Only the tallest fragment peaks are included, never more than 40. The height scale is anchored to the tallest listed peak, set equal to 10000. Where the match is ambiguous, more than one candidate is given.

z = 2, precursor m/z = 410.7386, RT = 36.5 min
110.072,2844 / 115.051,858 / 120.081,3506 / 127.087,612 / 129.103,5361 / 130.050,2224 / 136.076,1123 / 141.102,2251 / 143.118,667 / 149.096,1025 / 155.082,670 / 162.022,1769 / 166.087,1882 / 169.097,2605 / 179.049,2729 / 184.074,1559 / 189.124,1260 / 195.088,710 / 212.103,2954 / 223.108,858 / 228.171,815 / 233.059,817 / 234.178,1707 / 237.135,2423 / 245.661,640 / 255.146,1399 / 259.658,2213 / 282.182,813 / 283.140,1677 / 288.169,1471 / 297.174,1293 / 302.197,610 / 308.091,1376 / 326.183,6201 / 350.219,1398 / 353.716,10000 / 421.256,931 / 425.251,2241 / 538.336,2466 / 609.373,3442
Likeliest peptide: GGPAIVHGL, 0.99
PTMs: none
Calculated mass: 819.4603 Da
Bond coverage: 6 of 8
From protein: Fatty acid CoA ligase Acsl3 (Acsl3, Q9CZW4)
Residues the ladder does not order: G8-L9
Fragment annotation: 110.072 (H immonium), 115.051 (b2), 127.087 (GP-CO internal), 141.102 (PA-CO internal), 155.082 (GP internal), 169.097 (PA internal), 189.124 (y2), 195.088 (HG internal), 212.103 (b3), 237.135 (VH internal), 255.146 (a4), 282.182 (PAI internal), 283.140 (b4), 326.183 (y3), 350.219 (IVH internal), 353.716 (y7++), 421.256 (AIVH internal), 425.251 (y4), 538.336 (y5), 609.373 (y6)

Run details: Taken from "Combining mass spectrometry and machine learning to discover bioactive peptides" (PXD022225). The sample was taken from Mus musculus. Conditions of this sample: material: liver; strain: C57BL/KS; genotype: Lepr db/+; health: lean control; time: age 15 weeks. These are peptides measured without any protease digest. The fragments were produced by HCD.